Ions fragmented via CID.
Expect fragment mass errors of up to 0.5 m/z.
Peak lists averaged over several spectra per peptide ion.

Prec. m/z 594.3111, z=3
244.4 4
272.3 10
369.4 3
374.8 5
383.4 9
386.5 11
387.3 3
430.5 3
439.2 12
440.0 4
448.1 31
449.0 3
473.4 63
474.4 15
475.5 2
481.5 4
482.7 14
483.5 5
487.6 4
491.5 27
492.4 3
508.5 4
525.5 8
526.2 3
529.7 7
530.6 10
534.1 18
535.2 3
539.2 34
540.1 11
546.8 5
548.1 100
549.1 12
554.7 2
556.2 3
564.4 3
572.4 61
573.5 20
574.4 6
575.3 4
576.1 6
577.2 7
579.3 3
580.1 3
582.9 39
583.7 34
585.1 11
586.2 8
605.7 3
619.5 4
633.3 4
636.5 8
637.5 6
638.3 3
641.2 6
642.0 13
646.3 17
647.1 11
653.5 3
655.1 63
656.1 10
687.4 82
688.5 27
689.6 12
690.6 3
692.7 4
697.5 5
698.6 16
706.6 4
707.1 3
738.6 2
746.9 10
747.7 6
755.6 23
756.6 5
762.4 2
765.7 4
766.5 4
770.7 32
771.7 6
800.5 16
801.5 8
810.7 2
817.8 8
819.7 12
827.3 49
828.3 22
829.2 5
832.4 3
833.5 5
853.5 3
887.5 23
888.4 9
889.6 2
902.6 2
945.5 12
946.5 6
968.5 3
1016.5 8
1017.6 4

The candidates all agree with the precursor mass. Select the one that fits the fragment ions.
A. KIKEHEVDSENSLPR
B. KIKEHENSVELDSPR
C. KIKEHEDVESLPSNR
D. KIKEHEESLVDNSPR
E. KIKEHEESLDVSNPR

E - KIKEHEESLDVSNPR.

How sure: 0.99
Fragment annotation:
272.3 y2
383.4 b6²⁺
448.1 b7²⁺
473.4 y4
474.4 y4 M+1
491.5 b8²⁺
548.1 b9²⁺
572.4 y5
636.5 b5
642.0 y11²⁺
655.1 b11²⁺
687.4 y6
688.5 y6 M+1
698.6 b12²⁺
755.6 b13²⁺
770.7 y13²⁺
800.5 y7
801.5 y7 M+1
827.3 y14²⁺
887.5 y8
888.4 y8 M+1
1016.5 y9
1017.6 y9 M+1